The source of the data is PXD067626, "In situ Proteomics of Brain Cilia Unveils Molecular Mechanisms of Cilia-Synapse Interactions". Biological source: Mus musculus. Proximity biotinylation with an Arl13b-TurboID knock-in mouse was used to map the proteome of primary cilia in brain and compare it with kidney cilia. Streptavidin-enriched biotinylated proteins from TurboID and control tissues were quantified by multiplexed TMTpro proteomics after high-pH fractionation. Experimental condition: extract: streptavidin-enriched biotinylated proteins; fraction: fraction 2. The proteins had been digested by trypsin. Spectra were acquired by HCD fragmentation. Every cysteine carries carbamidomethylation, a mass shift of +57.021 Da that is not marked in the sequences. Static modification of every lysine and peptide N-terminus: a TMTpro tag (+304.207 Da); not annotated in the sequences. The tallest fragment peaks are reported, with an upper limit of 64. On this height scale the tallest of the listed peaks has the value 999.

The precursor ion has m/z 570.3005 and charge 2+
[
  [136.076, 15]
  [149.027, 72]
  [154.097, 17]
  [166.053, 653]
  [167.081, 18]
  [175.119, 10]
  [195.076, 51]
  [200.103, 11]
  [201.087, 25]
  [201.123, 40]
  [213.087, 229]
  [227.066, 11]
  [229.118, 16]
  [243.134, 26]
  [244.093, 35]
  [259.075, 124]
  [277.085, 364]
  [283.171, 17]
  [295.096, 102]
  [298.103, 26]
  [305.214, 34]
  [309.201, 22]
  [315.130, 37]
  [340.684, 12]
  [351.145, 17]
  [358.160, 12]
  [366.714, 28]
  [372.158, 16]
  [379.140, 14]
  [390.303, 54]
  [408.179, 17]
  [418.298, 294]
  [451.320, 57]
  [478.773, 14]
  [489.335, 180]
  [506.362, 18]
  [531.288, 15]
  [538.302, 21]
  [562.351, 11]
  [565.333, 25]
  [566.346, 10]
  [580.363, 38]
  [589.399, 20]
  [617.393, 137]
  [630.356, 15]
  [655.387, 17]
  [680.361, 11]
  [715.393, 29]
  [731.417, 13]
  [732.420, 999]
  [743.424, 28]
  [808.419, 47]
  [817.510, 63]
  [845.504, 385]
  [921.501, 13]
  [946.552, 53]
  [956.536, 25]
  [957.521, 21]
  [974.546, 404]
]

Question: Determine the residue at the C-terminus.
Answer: M, that is, methionine.

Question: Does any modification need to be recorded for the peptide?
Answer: Yes. What should be reported: oxidation on M7.

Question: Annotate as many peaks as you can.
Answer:
732.420,b4
166.053,y1
974.546,b6
845.504,b5
277.085,y2-18
418.298,b1
489.335,b2
617.393,b3
295.096,y2
817.510,a5
390.303,a1
946.552,a6
201.123,int(DL-28)
315.130,int(AQD)
244.093,int(QD)
305.214,cleaved tag
715.393,b4-17
243.134,int(LE)
956.536,b6-18
957.521,b6-17
538.302,precursor-64^2+
589.399,a3
408.179,y3
229.118,int(DL)
358.160,int(DLE)
200.103,int(AQ)

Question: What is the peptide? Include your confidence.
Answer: IAQDLEM[Oxidation] (prob. 99%)

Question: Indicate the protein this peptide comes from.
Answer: Moesin (Msn, P26041), residues 194 to 200; it is shared, with other genes numbering 3.

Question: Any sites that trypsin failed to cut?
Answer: Missed cleavages: none.